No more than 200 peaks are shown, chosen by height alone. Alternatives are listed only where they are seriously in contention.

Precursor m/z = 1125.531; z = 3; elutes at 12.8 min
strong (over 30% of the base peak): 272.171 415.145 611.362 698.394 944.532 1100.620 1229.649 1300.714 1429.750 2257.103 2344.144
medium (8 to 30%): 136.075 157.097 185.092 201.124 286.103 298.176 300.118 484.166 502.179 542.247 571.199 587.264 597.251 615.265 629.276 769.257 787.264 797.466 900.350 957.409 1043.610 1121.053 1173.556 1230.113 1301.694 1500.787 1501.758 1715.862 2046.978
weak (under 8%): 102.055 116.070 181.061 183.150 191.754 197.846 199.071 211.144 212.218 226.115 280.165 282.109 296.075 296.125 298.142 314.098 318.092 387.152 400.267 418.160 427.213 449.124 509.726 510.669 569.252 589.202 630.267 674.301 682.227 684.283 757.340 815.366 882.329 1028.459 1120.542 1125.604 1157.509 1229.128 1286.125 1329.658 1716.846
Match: ESSPSDDSIISPLSEDSQAEAEGVFVSPNKPR 99%
Molecular formula: C142H224N38O57
Fragment assignments: 102.055: a1 | 157.097: internal-GV | 183.150: internal-PL-CO | 185.092: internal-SP | 199.071: b2-H2O | 201.124: internal-SI | 211.144: internal-PL | 272.171: y2 | 280.165: internal-ISP-H2O | 282.109: internal-PSD-H2O | 286.103: b3-H2O | 298.176: internal-ISP | 300.118: internal-PSD | 318.092: internal-SDD | 387.152: internal-SPSD | 400.267: y3 | 415.145: internal-PSDD | 502.179: internal-PSDDS | 542.247: internal-PLSED | 611.362: y5 | 615.265: internal-PSDDSI | 629.276: internal-PLSEDS | 698.394: y6 | 787.264: b8-H2O | 797.466: y7 | 900.350: b9-H2O | 944.532: y8 | 1043.610: y9 | 1100.620: y10 | 1120.542: y21-NH3^2+ | 1121.053: y21-NH3^2+ isotope | 1229.128: y23^2+ | 1229.649: y11 | 1300.714: y12 | 1429.750: y13 | 1500.787: y14 | 1715.862: y16 | 2046.978: y19 | 2257.103: y21 | 2344.144: y22

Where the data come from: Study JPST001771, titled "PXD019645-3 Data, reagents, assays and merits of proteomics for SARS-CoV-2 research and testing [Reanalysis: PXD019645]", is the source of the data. Digestion of the proteins employed trypsin. Mass spectrometer: Orbitrap Fusion Lumos.